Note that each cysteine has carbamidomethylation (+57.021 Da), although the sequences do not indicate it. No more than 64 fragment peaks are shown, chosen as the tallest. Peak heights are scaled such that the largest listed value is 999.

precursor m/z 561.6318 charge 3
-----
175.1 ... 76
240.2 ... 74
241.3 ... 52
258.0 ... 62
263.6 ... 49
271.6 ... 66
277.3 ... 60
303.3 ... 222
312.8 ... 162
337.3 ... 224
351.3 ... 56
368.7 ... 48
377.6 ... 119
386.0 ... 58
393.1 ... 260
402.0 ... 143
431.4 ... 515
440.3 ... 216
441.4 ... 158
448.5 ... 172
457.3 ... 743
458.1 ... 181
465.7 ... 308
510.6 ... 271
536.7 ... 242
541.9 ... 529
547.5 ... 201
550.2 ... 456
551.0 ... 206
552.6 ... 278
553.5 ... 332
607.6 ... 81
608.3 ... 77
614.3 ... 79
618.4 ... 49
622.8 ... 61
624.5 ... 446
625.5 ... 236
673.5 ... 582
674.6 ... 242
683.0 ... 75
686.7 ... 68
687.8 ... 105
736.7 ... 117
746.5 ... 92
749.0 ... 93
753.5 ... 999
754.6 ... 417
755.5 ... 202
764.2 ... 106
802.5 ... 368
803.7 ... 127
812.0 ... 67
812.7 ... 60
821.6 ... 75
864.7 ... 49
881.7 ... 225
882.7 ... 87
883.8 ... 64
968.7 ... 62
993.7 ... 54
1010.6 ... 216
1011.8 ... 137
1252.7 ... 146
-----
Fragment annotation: 175.1 -> y1 +R; 303.3 -> y2 +Q; 431.4 -> y3 +K; 673.5 -> y5 +LE; 337.3 -> y5^2; 802.5 -> y6 +E; 402.0 -> y6^2; 465.7 -> y7^2 +Q; 510.6 -> y12^3; 440.3 -> b3 +(+26.02)-QRE; 277.3 -> b4^2 +L; 624.5 -> b5 +A; 312.8 -> b5^2; 753.5 -> b6 +E; 377.6 -> b6^2; 881.7 -> b7 +Q; 1010.6 -> b8 +E; 1252.7 -> b10 +LE; 393.1 -> y6-H2O^2; 553.5 -> b4 or b9-H2O^2; 625.5 -> b5 iso1; 674.6 -> y5 iso1; 754.6 -> b6 iso1; 803.7 -> y6 iso1; 882.7 -> b7 iso1
First choice: (+26.02)-QRELAEQELEKQR [highly likely]
From protein: Plectin (PLEC, Q15149)
Taxon: Homo sapiens
Stretches of unproven order: R2-E3, L9-E10

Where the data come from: Species sampled: Homo sapiens. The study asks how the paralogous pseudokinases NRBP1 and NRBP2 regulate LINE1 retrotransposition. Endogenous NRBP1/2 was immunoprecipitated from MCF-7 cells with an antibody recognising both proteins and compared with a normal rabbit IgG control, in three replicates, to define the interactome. Digest: trypsin. MS2 resolution: low (0.5 m/z tolerance).